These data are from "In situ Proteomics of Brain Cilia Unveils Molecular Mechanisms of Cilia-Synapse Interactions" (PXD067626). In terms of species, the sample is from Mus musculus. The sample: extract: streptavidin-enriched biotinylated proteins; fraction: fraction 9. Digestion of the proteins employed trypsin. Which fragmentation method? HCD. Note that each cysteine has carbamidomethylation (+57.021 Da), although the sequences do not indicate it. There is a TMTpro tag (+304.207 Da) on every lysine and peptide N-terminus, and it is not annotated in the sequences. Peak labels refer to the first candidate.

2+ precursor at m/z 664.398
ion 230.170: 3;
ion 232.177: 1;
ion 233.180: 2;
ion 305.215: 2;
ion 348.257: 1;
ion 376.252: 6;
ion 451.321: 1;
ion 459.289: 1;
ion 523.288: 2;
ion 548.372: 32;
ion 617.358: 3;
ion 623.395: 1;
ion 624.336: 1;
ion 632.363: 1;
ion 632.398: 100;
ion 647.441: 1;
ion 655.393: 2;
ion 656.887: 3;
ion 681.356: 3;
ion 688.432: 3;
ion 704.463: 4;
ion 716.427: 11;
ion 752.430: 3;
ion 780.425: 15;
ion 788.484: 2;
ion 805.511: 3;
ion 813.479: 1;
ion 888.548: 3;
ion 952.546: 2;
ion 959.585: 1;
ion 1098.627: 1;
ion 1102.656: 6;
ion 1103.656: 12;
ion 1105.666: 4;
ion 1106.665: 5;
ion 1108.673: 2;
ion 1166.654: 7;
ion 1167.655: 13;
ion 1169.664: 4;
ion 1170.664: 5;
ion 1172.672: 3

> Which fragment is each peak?
451.32 -> y1 | 548.37 -> y2 | 647.44 -> y3 | 704.46 -> y4 | 805.51 -> y5 | 952.55 -> y6 | 376.25 -> b1 | 523.29 -> b2 | 624.34 -> b3 | 681.36 -> b4 | 780.43 -> b5 | 788.48 -> y5-NH3 | 888.55 -> y6-CH4SO | 459.29 -> b2-CH4SO | 617.36 -> b4-CH4SO | 716.43 -> b5-CH4SO | 813.48 -> b6-CH4SO | 348.26 -> a1 | 752.43 -> a5 | 632.40 -> p-CH4SO 2+ | 655.39 -> p-H2O 2+ | 305.22 -> tag ion

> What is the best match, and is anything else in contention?
AM(ox)TGVPK
Match probability: 0.99
Runners-up: none close

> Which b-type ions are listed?
b1, b2, b3, b4 and b5.

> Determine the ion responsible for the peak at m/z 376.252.
The peak at m/z 376.252 comes from b1, that is, the first residue (A), charge 1+.